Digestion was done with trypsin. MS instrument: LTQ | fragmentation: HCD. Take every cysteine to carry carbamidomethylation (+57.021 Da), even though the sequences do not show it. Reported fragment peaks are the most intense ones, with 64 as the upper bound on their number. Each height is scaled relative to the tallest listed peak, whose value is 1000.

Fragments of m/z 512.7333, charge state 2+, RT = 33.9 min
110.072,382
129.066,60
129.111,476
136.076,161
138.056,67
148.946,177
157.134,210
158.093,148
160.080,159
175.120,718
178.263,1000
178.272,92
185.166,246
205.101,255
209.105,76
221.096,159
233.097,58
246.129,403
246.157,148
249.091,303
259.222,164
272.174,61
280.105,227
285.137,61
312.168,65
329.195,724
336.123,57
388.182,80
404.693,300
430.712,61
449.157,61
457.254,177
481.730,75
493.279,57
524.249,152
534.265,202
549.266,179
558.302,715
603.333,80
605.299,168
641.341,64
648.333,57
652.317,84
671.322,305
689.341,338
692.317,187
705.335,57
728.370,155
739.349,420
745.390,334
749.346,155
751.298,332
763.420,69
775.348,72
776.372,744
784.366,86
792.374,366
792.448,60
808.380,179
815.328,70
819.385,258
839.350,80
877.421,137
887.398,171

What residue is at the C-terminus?
Residue: arginine (R).

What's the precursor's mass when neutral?
In daltons, 1023.452, from (m/z − 1.00728) × 2.

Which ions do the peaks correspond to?
y1 at 175.120, y3 at 329.195, y4 at 457.254, y5 at 558.302, y6 at 689.341, y7 at 776.372, y8 at 877.421, b2 at 249.091, b3 at 336.123, y1-NH3 at 158.093, y3-NH3 at 312.168, y6-H2O at 671.322, b4-H2O at 449.157, a2 at 221.096

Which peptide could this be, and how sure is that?
M[+15.9949]TSMTQPGR [high, 99%]